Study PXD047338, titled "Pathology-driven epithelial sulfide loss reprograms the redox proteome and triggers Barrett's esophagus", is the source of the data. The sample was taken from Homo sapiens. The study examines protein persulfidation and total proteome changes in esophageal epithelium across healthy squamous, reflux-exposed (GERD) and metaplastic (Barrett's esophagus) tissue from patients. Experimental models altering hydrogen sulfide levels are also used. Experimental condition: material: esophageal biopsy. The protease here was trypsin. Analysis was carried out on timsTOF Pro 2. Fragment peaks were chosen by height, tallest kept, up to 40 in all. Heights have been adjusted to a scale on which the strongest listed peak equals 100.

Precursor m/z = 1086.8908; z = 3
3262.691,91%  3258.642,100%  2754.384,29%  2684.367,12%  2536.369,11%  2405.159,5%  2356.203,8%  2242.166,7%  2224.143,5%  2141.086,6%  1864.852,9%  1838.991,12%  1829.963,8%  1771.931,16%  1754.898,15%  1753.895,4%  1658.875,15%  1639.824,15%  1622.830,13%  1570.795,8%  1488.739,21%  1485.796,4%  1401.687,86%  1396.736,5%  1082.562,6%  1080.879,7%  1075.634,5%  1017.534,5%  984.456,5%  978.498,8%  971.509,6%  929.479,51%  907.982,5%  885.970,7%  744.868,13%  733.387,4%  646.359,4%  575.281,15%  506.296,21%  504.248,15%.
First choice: KYTLPPGVDPTQVSSSLSPEGTLTVEAPM(+31.99)PK - 0.40
Annotated peaks:
3262.691,91% [?]  3258.642,100% [parent]  2754.384,29% [?]  2684.367,12% [b26]  2536.369,11% [?]  2405.159,5% [?]  2356.203,8% [?]  2242.166,7% [b22]  2224.143,5% [b22-H2O]  2141.086,6% [b21]  1864.852,9% [?]  1838.991,12% [?]  1829.963,8% [?]  1771.931,16% [?]  1754.898,15% [?]  1753.895,4% [b17-NH3]  1658.875,15% [?]  1639.824,15% [b16-H2O]  1622.830,13% [?]  1570.795,8% [b15]  1488.739,21% [y14]  1485.796,4% [?]  1401.687,86% [y13]  1396.736,5% [b13]  1082.562,6% [?]  1080.879,7% [parent-H2O^3]  1075.634,5% [?]  1017.534,5% [y9]  984.456,5% [?]  978.498,8% [?]  971.509,6% [b9]  929.479,51% [b18^2]  907.982,5% [?]  885.970,7% [b17^2]  744.868,13% [y14^2]  733.387,4% [b14-H2O^2]  646.359,4% [?]  575.281,15% [y5]  506.296,21% [b4]  504.248,15% [y4].